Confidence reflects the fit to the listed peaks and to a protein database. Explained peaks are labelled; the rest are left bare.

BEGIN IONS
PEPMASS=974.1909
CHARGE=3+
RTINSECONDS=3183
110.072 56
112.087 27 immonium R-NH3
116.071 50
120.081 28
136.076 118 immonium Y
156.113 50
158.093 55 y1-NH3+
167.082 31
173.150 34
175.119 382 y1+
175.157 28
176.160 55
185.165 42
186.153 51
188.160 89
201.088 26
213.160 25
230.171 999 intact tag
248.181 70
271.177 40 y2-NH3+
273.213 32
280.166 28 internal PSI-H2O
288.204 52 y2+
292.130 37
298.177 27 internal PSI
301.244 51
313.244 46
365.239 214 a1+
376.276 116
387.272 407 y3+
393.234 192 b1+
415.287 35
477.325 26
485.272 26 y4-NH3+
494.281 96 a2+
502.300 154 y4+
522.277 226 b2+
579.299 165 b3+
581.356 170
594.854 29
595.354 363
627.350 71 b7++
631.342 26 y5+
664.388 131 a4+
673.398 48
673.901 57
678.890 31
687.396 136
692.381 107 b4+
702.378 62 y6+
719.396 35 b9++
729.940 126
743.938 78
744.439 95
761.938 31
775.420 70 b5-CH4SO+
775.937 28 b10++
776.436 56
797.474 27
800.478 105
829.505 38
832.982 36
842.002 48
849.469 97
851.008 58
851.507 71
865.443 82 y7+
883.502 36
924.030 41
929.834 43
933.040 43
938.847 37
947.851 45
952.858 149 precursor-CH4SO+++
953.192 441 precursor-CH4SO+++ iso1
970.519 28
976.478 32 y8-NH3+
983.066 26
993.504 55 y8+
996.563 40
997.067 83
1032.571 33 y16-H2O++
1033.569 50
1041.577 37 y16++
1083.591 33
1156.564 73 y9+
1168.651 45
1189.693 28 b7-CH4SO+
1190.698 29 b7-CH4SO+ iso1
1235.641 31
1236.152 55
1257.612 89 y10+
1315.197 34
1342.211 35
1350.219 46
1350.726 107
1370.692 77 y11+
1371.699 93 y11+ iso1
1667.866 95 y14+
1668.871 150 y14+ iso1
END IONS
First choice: [TMT6plex]-YEGLM[Oxidation]GK[TMT6plex]PSILTYQYAEDVIR, probability 0.99
Molecular formula: C127[13C]8H212N28[15N]2O39S
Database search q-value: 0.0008
Precursor neutral mass: 2919.551 Da
Order taken from the database: G6-K7, P8-S9

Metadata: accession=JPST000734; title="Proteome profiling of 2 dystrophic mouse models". The sample material stems from Mus musculus. Conditions of this sample: strain: C57BL/6 background; material: tibialis anterior muscle; health: mixed: healthy and Duchenne muscular dystrophy models; time: 16 weeks of age; multiplexed genotypes: wild type, mdx, mdx52 (3 mice each); fraction: IEF fraction 61. Enzyme used for proteolysis: trypsin. Spectra from Q Exactive, fragmentation method HCD.